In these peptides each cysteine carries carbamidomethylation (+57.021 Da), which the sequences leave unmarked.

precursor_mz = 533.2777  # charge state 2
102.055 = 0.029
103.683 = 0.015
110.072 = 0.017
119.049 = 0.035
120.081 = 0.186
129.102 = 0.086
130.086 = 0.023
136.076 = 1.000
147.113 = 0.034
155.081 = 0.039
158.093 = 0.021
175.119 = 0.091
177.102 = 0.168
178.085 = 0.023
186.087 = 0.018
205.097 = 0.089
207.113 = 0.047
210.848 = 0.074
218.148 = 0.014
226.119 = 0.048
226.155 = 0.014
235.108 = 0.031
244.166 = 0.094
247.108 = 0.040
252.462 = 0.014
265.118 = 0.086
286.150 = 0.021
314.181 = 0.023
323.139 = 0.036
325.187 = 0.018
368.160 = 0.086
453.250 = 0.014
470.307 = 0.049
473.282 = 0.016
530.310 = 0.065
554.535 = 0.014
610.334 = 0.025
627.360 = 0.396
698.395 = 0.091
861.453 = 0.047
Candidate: GFYAPGAVQR (0.99)
PTMs: none
Monoisotopic mass: 1064.5403 Da
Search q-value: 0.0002
Protein: M61 family peptidase (H16_A3329, Q0K6H3)
Residues: 436-445
Protein's organism: Cupriavidus necator
Order not shown by the fragments: G1-F2, A7-Q9
Ion assignments:
Y immonium: 136.076
y6: 627.360
F immonium: 120.081
a2: 177.102
y1: 175.119
y7: 698.395
b2: 205.097
b3: 368.160
y5: 530.310
internal-APG: 226.119
internal-YA-28: 207.113
y8: 861.453
internal-PG: 155.081
internal-YA: 235.108
y6-17: 610.334
y6^2: 314.181
y1-17: 158.093
y2-17: 286.150
internal-PGAV: 325.187
y4: 473.282

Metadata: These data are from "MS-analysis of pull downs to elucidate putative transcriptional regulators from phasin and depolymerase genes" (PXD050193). Derived from Cupriavidus necator H16. Conditions of this sample: strain: Re2058/pCB113 (derived from H16); material: promoter pull-down eluate from crude protein extract; medium: mineral salts medium with canola oil and urea; treatment: promoter DNA pull-down. For digestion, trypsin was used. Mass spectrometer: Q Exactive HF. Peaks come from MaxQuant's processed lists, in which most multiply charged fragments are given as 1+.